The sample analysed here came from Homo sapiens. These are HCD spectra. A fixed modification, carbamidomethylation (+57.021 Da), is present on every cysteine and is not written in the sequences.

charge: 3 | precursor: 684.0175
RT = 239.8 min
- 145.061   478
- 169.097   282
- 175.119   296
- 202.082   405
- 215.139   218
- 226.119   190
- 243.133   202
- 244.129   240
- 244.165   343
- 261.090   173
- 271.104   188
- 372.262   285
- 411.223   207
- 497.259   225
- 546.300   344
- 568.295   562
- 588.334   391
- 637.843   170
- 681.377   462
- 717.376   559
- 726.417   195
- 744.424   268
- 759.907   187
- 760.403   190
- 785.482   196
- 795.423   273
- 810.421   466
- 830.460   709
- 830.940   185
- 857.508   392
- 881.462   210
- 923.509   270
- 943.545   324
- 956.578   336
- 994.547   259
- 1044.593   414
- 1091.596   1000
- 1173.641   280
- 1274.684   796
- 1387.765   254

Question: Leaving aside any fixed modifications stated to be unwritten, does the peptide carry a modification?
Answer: Modifications to report: none.

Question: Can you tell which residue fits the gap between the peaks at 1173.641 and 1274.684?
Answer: A difference of 101.043 is observed; it matches threonine (T), residue mass 101.048.

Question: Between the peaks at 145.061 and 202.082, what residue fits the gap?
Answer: Here the gap is 57.021, a match for glycine (G) with its residue mass of 57.021.

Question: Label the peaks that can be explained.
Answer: 244.165 (y2); 372.262 (y3); 588.334 (y5); 717.376 (y6); 830.460 (y7); 943.545 (y8); 1044.593 (y9); 1173.641 (y10); 1274.684 (y11); 637.843 (y11(2+)); 1387.765 (y12); 759.907 (y13(2+)); 795.423 (y14(2+)); 830.940 (y15(2+)); 881.462 (y16(2+)); 145.061 (b2); 202.082 (b3); 271.104 (b4-H2O); 215.139 (int. IT); 243.133 (int. IE); 244.129 (int. DK); 760.403 (y13(2+) M+1)

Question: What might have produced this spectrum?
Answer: SGGSTAAMITETIIETDKPK
How sure: high, 99%
Could also be: none

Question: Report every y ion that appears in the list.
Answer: y2, y3, y5, y6, y7, y8, y9, y10, y11, y12, y13, y14, y15 and y16.